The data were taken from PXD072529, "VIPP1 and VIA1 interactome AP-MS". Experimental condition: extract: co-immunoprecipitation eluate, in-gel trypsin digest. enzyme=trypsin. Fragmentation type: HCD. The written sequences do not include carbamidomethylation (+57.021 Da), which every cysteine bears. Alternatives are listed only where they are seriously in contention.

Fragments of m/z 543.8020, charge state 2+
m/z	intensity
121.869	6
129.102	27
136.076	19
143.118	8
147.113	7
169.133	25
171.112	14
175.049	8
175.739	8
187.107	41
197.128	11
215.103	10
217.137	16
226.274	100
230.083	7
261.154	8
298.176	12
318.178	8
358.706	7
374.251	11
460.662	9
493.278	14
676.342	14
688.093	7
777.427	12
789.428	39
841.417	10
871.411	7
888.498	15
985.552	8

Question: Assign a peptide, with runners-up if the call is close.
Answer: TPVICVVGNK
Assignment confidence: 99%
Other possibilities: none

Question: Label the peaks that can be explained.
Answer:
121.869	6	?
129.102	27	y1-H2O
136.076	19	?
143.118	8	?
147.113	7	y1
169.133	25	?
171.112	14	a2
175.049	8	?
175.739	8	?
187.107	41	?
197.128	11	?
215.103	10	?
217.137	16	?
226.274	100	?
230.083	7	?
261.154	8	y2
298.176	12	b3
318.178	8	y3
358.706	7	?
374.251	11	?
460.662	9	?
493.278	14	y9^2
676.342	14	y6
688.093	7	?
777.427	12	?
789.428	39	y7
841.417	10	?
871.411	7	?
888.498	15	y8
985.552	8	y9

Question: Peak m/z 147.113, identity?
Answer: Peak at m/z 147.113, assigned y1: the last residue (K), charge 1+.

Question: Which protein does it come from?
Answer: threonine--tRNA ligase (CHLRE_10g421600v5, A0A2K3D985, Chlamydomonas reinhardtii), residues 575 to 584.

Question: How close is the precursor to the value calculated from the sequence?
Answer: Error in ppm: -0.8 (calculated m/z 543.8024).

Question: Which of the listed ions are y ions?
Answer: y1, y2, y3, y6, y7, y8 and y9.